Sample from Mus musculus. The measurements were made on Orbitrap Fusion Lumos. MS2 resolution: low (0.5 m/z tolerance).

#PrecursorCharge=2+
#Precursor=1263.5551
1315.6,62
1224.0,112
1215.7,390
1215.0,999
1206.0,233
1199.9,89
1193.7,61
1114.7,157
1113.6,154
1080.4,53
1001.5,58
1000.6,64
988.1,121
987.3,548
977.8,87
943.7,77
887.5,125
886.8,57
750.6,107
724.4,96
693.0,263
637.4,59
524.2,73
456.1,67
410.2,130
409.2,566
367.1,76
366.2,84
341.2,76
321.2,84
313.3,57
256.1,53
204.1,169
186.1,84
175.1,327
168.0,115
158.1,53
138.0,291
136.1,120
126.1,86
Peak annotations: 175.1 = y1; 409.2 = y3; 524.2 = y4; 637.4 = y5; 724.4 = y6; 887.5 = y7; 1000.6 = y8; 1113.6 = y9; 693.0 = y11++; 750.6 = y12++; 886.8 = y15++; 943.7 = y16++; 987.3 = y17++; 1080.4 = y19++; 158.1 = y1-NH3; 321.2 = y2-NH3; 1114.7 = y20-H3PO4++; 341.2 = b4-H3PO4; 456.1 = b5-H3PO4; 1315.6 = b13-H3PO4; 1215.0 = prec-H3PO4++; 136.1 = Imm-Y; 410.2 = y3 iso1
Proposed peptides:
- AES[Phospho]ADSLGSEDRDLLYSIDAYR [65%]
- AESADS[Phospho]LGSEDRDLLYSIDAYR [25%]
- AESADSLGS[Phospho]EDRDLLYSIDAYR [10%]
Positional isomers that this scan does not fully resolve.
From protein: Anillin (Anln, Q8K298)
Residues: 651-672
Organism: Mus musculus
Neutral mass: 2525.096 Da